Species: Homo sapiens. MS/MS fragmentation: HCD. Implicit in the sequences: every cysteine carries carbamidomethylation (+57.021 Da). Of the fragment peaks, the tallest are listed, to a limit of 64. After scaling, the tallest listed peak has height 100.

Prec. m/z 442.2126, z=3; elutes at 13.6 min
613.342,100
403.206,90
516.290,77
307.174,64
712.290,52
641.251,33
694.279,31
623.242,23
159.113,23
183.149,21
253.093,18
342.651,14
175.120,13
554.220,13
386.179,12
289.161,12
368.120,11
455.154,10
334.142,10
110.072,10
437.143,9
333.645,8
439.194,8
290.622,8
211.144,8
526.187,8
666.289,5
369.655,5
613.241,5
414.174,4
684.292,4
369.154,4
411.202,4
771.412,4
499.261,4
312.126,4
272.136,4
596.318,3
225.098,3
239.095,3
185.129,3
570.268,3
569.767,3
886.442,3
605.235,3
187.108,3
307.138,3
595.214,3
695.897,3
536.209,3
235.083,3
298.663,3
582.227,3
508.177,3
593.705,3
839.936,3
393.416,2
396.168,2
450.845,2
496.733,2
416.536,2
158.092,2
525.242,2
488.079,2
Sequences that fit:
1) SVDHDSAPLNNR 0.99
Calculated monoisotopic mass: 1323.6167 Da | Explained intensity: 84% | Backbone bonds with an ion: 9 of 11 | Protein match: Ceramide transfer protein (CERT1, Q9Y5P4) | Protein positions: 532-543 | Precursor neutral mass: 1323.616 Da | Residues the ladder does not order: S1-V2, D3-H4
Peaks accounted for:
110.07: imm(H)
158.09: y_1-NH3
159.11: a_2
175.12: y_1
183.15: int(PL-CO)
187.11: b_2
211.14: int(PL)
225.10: int(DH-CO)
253.09: int(DH)
272.14: y_2-NH3
289.16: y_2
298.66: y_5-NH3 2+
307.17: y_5 2+
312.13: b_6-H2O 2+
368.12: int(DHD)
386.18: y_3-NH3
396.17: b_8-H2O 2+
403.21: y_3
411.20: a_4
439.19: b_4
455.15: int(DHDS)
499.26: y_4-NH3
516.29: y_4
536.21: b_5-H2O
554.22: b_5
569.77: y_10 2+
570.27: y_10 2+ isotope
596.32: y_5-NH3
613.34: y_5
623.24: b_6-H2O
641.25: b_6
684.29: a_7
694.28: b_7-H2O
712.29: b_7
771.41: y_7
886.44: y_8